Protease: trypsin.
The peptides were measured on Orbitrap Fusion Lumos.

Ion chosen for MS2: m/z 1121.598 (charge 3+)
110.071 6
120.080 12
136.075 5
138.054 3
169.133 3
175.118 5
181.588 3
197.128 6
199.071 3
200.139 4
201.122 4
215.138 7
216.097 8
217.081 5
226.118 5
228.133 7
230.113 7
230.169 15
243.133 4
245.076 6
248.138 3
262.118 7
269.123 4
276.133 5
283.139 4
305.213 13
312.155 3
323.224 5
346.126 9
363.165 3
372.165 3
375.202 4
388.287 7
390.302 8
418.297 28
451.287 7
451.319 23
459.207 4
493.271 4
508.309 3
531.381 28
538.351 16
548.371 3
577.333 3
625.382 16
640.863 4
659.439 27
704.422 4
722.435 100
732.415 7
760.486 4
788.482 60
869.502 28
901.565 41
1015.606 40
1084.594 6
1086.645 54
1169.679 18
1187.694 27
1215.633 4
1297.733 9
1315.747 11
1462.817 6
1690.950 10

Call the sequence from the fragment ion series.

The precursor at m/z 1121.598 with charge 3+ has a neutral mass of 3361.772 Da.

Take water plus a proton (19.018) as the start and read the y series from the C-terminus:
y1 451.319: +432.301 = K(+304.21)
y2 538.351: +87.032 = S
y3 625.382: +87.031 = S
y4 722.435: +97.053 = P
y5 869.502: +147.067 = F
y7 1084.594: +215.092 = possibly N + T, or Q + S
y8 1215.633: +131.039 = M
Delta mass, final y ion to intact peptide (MH+): 2147.15 = a gap, left open

b series, N-terminal end first, starting from the mass of a proton (1.007):
b1 418.297: +417.290 = L/I with the terminal +304.21
b2 531.381: +113.084 = L/I
b3 659.439: +128.058 = Q
b4 788.482: +129.043 = E
b5 901.565: +113.083 = L/I
b6 1015.606: +114.041 = N
b7 1086.645: +71.039 = A
b8 1187.694: +101.049 = T
b9 1315.747: +128.053 = Q
b10 1462.817: +147.070 = F

Joining the ladders at b 1462.817 and y 1215.633: 685.34 = a gap, left open

So far the sequence reads (+304.21)-LLQELNATQF[685.34 Da]M[215.092 Da]FPSSK(+304.21), with masses in place of the unread parts. L stands for leucine or isoleucine, which have the same mass.

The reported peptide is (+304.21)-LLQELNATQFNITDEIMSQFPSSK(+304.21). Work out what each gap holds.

685.34 Da is NITDEI, whose residues add up to 685.328.
215.092 Da is SQ, whose residues add up to 215.091.
Total: 3361.772 Da calculated, 3361.772 Da from the precursor.

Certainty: 0.99
Peak identities: y4 = 722.435 | b4 = 788.482 | b7 = 1086.645 | b5 = 901.565 | b6 = 1015.606 | b1 = 418.297 | b2 = 531.381 | y5 = 869.502 | b8 = 1187.694 | b3 = 659.439 | y1 = 451.319 | b8-18 = 1169.679 | y3 = 625.382 | y2 = 538.351 | whole tag = 305.213 | Imm-F = 120.080 | b9 = 1315.747 | b9-18 = 1297.733 | internal-TDE = 346.126 | a1 = 390.302 | internal-SQ = 216.097 | internal-TQ = 230.113 | internal-IT = 215.138 | internal-FN = 262.118 | internal-LN = 228.133 | y7 = 1084.594 | b10 = 1462.817 | internal-DE = 245.076 | internal-IT-18 = 197.128 | internal-TD = 217.081 | internal-QF = 276.133 | a4 = 760.486 | internal-LN-28 = 200.139 | internal-EL = 243.133 | y4-18 = 704.422 | y8 = 1215.633 | internal-FNI = 375.202 | internal-ITDE = 459.207 | internal-SQF = 363.165 | internal-TD-18 = 199.071 | internal-QF-28 = 248.138